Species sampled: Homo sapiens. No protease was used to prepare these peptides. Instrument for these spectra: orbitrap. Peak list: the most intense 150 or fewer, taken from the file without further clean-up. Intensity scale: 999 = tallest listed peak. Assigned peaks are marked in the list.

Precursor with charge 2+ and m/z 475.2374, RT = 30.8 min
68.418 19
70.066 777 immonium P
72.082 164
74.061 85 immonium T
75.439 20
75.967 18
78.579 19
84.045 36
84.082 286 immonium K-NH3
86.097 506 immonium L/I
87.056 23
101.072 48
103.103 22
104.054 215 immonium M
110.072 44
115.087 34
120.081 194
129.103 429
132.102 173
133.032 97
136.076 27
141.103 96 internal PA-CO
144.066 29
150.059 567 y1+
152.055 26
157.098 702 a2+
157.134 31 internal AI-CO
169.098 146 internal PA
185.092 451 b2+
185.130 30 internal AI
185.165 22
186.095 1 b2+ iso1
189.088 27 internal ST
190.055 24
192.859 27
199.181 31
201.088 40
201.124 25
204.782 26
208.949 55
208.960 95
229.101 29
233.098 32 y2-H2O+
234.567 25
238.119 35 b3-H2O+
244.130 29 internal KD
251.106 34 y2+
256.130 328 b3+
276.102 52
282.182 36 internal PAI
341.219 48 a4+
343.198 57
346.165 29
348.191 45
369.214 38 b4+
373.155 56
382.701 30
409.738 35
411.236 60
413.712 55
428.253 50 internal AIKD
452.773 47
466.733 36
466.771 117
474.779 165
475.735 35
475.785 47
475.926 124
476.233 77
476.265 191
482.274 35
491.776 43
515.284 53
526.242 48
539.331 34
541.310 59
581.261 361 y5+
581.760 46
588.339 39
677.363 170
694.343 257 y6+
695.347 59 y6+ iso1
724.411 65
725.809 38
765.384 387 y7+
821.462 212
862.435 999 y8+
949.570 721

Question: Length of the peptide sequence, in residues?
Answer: Residues: 9.

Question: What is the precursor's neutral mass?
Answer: That works out to 948.460 Da: (m/z − 1.00728) × 2.

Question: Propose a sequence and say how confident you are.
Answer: SPAIKDSTM, 99%

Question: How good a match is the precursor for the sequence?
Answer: The calculated m/z is 475.2366, so the error is +1.7 ppm.